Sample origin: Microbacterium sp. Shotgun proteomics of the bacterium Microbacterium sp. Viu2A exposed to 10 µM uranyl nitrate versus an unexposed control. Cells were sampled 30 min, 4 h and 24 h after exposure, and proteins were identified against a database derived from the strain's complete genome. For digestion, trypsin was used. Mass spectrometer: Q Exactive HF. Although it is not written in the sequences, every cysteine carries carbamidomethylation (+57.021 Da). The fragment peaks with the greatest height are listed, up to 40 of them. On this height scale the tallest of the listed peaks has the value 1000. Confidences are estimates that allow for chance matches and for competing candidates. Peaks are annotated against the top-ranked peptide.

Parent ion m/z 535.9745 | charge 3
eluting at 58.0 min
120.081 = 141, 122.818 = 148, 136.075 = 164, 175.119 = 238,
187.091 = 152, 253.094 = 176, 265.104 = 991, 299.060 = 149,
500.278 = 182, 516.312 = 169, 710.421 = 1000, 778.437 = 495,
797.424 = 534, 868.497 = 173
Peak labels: 175.119 -> y1; 500.278 -> y4; 710.421 -> y6; 797.424 -> b8
Best candidate: TRPNAVTGVPIIPDR
Confidence: fairly high
Formula: C70H120N22O21
Mass error: +1.1 ppm
Share of listed intensity explained: 41%
Cleavages seen: 4 of 14
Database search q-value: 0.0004
Observed mass: 1604.902 Da
Residues whose order the peaks leave open: T1-G8, P10-I11, I12-D14